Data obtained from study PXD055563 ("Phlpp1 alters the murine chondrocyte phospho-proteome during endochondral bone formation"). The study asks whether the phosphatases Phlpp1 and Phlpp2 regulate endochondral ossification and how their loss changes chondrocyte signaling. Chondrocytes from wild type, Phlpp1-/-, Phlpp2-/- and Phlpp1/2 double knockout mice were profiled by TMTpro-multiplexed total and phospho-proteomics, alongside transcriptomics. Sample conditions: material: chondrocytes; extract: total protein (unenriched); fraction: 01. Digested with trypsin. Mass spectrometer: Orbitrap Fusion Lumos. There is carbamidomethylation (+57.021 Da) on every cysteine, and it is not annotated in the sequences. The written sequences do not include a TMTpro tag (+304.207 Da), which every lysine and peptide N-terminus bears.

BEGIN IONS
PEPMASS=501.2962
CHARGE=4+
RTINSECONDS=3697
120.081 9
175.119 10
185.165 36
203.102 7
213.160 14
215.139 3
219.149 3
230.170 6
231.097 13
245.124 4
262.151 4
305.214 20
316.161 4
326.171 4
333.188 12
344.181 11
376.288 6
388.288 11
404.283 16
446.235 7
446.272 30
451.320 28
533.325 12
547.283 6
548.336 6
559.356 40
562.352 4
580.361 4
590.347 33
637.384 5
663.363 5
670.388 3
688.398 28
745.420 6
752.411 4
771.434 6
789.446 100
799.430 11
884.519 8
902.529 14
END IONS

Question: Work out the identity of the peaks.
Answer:
590.35: b(3)
451.32: y(1)
305.21: tag ion
404.28: b(1)
533.33: b(2)
376.29: a(1)
637.38: y(3)
663.36: DKD internal
562.35: a(3)
580.36: y(2)
752.41: y(4)

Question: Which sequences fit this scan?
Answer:
1. VEGLDKDGEK | high

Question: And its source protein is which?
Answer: Alpha-2-macroglobulin receptor-associated protein (Lrpap1, P55302), residues 101 to 110.

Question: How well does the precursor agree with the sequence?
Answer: The error is -0.4 ppm, given a calculated m/z of 501.2964.